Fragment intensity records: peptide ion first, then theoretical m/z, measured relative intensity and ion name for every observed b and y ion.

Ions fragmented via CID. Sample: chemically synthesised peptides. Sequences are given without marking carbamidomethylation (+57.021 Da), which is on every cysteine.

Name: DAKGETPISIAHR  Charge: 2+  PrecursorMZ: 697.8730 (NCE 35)
301.643;16 b6++
312.178;56 y2
315.166;50 b3
350.169;9 b7++
372.188;38 b4
383.215;207 y3
397.238;27 y7++
406.711;10 b8++
447.761;32 y8++
450.227;17 b9++
496.299;74 y4
501.230;206 b5
512.283;8 y9++
540.793;108 y10++
542.288;13 b11++
583.331;211 y5
602.278;289 b6
604.841;651 y11++
640.359;901 y12++
793.468;1000 y7
812.415;46 b8
894.516;529 y8
899.447;24 b9
1012.531;60 b10
1023.558;167 y9
1080.580;667 y10
1083.568;52 b11
1208.675;8 y11
1220.627;95 b12

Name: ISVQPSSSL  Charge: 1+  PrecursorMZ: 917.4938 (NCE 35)
300.192;1 b3
306.166;16 y3
393.198;10 y4
428.250;37 b4
490.251;1000 y5
525.303;11 b5
612.335;33 b6
618.309;121 y6
699.367;82 b7
717.378;57 y7
786.399;125 b8
804.410;19 y8

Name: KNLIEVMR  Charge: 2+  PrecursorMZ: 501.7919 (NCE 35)
175.119;96 y1
235.160;3 b4++
243.145;48 b2
306.159;47 y2
324.181;13 y5++
349.216;6 b6++
356.229;52 b3
380.723;10 y6++
405.228;143 y3
469.313;131 b4
534.270;331 y4
598.356;72 b5
647.354;431 y5
697.424;19 b6
760.439;447 y6
828.465;44 b7
874.482;1000 y7

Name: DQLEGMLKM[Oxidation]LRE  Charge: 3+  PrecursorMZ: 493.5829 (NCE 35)
148.060;9 y1
209.126;21 y3++
244.093;212 b2
282.644;4 y4++
304.162;7 y2
346.692;25 y5++
357.177;46 b3
403.234;49 y6++
417.246;15 y3
486.219;1 b4
531.752;3 b9++
543.241;3 b5
564.281;54 y4
588.294;3 b10++
618.328;1000 y10++
666.344;12 b11++
674.281;79 b6
682.357;7 y11++
692.376;16 y5
787.365;8 b7
805.460;4 y6
915.460;1 b8
936.501;1 y7
993.522;1 y8

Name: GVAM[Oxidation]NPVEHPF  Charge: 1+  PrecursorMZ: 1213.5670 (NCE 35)
400.198;22 y3
489.213;2 b5
529.241;15 y4
586.265;1 b6
628.309;4 y5
685.334;16 b7
725.362;92 y6
814.376;75 b8
839.405;30 y7
951.435;1000 b9
986.440;22 y8
1048.488;44 b10
1057.477;42 y9
1156.546;1 y10

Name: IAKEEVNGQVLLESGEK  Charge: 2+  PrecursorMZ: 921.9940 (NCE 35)
276.155;6 y2
313.223;34 b3
333.177;44 y3
420.209;255 y4
421.224;48 b8++
442.266;128 b4
485.254;16 b9++
530.288;20 y10++
549.251;271 y5
571.309;126 b5
587.309;12 y11++
591.330;31 b11++
662.336;364 y6
670.377;332 b6
701.365;15 y13++
712.393;21 b13++
755.909;17 b14++
765.886;27 y14++
775.420;452 y7
784.420;146 b7
829.933;1000 y15++
841.441;66 b8
848.941;62 b16++
865.452;252 y16++
874.488;351 y8
969.500;102 b9
1002.547;125 y9
1059.568;512 y10
1068.568;215 b10
1173.611;922 y11
1181.652;194 b11
1272.679;492 y12
1294.737;292 b12
1401.722;413 y13
1423.779;226 b13
1510.811;62 b14
1530.765;378 y14
1567.833;20 b15
1658.859;18 y15
1696.875;63 b16

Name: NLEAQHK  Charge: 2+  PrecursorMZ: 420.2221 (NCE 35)
147.113;115 y1
228.134;301 b2
242.137;6 y4++
284.172;76 y2
306.659;18 y5++
347.169;24 b6++
357.177;118 b3
363.201;198 y6++
428.214;14 b4
483.267;266 y4
556.273;14 b5
612.310;1000 y5
693.331;127 b6
725.394;12 y6

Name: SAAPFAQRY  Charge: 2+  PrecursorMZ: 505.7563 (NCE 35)
159.076;37 b2
182.081;12 y1
230.114;102 b3
269.143;1 y4++
327.166;8 b4
338.182;23 y2
342.677;9 y5++
391.203;1000 y6++
415.219;43 b8++
426.722;433 y7++
462.240;5 y8++
466.241;35 y3
474.235;17 b5
537.278;45 y4
545.272;24 b6
673.330;11 b7
684.346;28 y5
781.399;337 y6
829.432;18 b8
852.436;45 y7
923.473;1 y8

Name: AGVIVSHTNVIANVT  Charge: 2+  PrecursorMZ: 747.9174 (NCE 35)
219.134;3 y2
228.134;1 b3
333.177;13 y3
341.218;3 b4
383.216;1 b8++
404.214;33 y4
440.238;6 b9++
440.287;6 b5
489.772;10 b10++
517.298;49 y5
527.319;2 b6
528.278;1 y10++
546.314;36 b11++
577.812;1 y11++
581.833;27 b12++
616.366;19 y6
634.354;3 y12++
638.854;150 b13++
664.378;4 b7
688.388;1000 b14++
712.399;3 y14++
730.409;22 y7
765.425;4 b8
831.457;2 y8
879.468;12 b9
968.516;2 y9
978.537;157 b10
1055.548;8 y10
1091.621;157 b11
1154.616;4 y11
1162.658;82 b12
1267.700;1 y12
1276.701;16 b13
1375.769;1 b14

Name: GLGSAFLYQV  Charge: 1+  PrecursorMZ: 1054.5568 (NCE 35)
315.166;9 b4
386.203;14 b5
409.208;63 y3
522.292;80 y4
533.272;102 b6
646.356;325 b7
669.361;167 y5
740.398;57 y6
809.419;791 b8
827.430;29 y7
884.451;160 y8
937.478;1000 b9
997.535;10 y9

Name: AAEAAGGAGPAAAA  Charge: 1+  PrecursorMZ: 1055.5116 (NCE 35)
343.161;2 b4
400.219;38 y5
414.198;2 b5
457.241;107 y6
471.220;5 b6
528.241;59 b7
528.278;59 y7
585.299;78 y8
599.278;110 b8
642.321;147 y9
656.300;125 b9
713.358;81 y10
753.353;47 b10
784.395;65 y11
824.390;258 b11
895.427;860 b12
913.437;56 y12
966.464;1000 b13
984.474;6 y13

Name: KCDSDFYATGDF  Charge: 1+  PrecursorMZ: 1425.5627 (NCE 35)
404.160;7 b3
439.182;9 y4
491.192;10 b4
510.219;15 y5
606.219;172 b5
673.283;22 y6
753.287;137 b6
820.351;28 y7
916.351;371 b7
935.378;5 y8
987.388;405 b8
1022.410;24 y9
1088.435;374 b9
1137.437;7 y10
1145.457;132 b10
1260.484;1000 b11
1297.468;36 y11

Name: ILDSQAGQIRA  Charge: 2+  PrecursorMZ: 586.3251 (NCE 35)
227.175;233 b2
246.156;362 y2
342.202;167 b3
359.240;344 y3
372.212;16 y7++
415.728;7 y8++
429.234;115 b4
473.241;66 y9++
487.299;147 y4
529.783;142 y10++
541.801;922 b10++
544.320;758 y5
557.293;315 b5
615.357;807 y6
628.330;305 b6
685.352;61 b7
743.416;189 y7
813.410;188 b8
830.448;310 y8
926.494;330 b9
945.475;1000 y9
1058.559;40 y10